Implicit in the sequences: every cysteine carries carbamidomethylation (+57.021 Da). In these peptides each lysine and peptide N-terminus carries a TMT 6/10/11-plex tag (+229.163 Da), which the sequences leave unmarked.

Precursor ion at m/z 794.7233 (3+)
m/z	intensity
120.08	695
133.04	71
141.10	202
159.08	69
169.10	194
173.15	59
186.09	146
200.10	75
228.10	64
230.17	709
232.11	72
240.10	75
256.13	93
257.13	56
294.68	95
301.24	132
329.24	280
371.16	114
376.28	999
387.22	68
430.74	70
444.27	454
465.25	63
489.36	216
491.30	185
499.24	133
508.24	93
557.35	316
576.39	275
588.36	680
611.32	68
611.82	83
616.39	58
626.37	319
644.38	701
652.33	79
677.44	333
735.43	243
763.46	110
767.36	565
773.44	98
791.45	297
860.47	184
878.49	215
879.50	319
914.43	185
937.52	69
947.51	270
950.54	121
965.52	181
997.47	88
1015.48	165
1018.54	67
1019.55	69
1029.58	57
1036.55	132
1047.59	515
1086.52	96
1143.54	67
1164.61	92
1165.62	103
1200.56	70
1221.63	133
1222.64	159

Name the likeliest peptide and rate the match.
VYCN(deam)FTAGGSTCVFPDK (0.99)

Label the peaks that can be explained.
y1 = 376.28; y2 = 491.30; y3 = 588.36; y3 2+ = 294.68; y4 = 735.43; b1 = 329.24; b3 = 652.33; b4 = 767.36; b5 = 914.43; b6 = 1015.48; b7 = 1086.52; b8 = 1143.54; b9 = 1200.56; b6-H2O = 997.47; a1 = 301.24; internal-AGG = 186.09; immonium F = 120.08; immonium C(cam) = 133.04; tag ion = 230.17

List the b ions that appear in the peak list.
b1, b3, b4, b5, b6, b7, b8 and b9.